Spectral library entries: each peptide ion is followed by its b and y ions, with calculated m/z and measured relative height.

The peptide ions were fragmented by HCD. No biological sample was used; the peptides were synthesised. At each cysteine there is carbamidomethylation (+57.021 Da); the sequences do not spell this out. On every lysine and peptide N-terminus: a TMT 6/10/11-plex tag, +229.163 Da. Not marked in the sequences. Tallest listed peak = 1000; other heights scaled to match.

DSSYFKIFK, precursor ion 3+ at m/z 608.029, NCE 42
<pre>
> 345.197:680 <b1>
> 376.276:750 <y1>
> 432.229:290 <b2>
> 497.347:160 <y4^2>
> 519.261:480 <b3>
> 523.344:1000 <y2>
> 570.881:180 <y5^2>
> 593.829:650 <b6^2>
> 636.428:560 <y3>
> 650.371:200 <b7^2>
> 652.413:100 <y6^2>
> 682.325:510 <b4>
> 695.929:90 <y7^2>
> 723.905:110 <b8^2>
> 739.445:310 <y8^2>
> 829.393:370 <b5>
> 993.686:50 <y4>
> 1186.651:20 <b6>
</pre>

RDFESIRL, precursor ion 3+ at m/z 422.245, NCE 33
<pre>
> 132.102:110 <y1>
> 193.639:160 <b1^2>
> 244.663:30 <y4^2>
> 251.153:1000 <b2^2>
> 288.203:220 <y2>
> 324.687:60 <b3^2>
> 386.271:20 <b1>
> 389.208:370 <b4^2>
> 401.287:210 <y3>
> 432.724:730 <b5^2>
> 488.319:910 <y4>
> 489.266:270 <b6^2>
> 501.298:20 <b2>
> 617.362:310 <y5>
> 764.430:280 <y6>
> 777.409:20 <b4>
> 864.441:60 <b5>
> 879.457:50 <y7>
</pre>

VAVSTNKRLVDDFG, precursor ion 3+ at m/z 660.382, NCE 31
<pre>
> 223.108:286 <y2>
> 329.239:571 <b1>
> 400.276:286 <b2>
> 499.344:286 <b3>
> 579.866:143 <b7^2>
> 657.917:143 <b8^2>
> 740.901:143 <y11^2>
> 790.436:286 <y12^2>
> 801.467:286 <b6>
> 825.954:1000 <y13^2>
</pre>

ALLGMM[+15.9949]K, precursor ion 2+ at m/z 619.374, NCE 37
<pre>
> 301.207:1000 <b1>
> 376.276:385 <y1>
> 414.291:1000 <b2>
> 527.375:692 <b3>
> 584.397:385 <b4>
> 711.373:154 <y4>
> 715.437:231 <b5>
> 824.457:77 <y5>
</pre>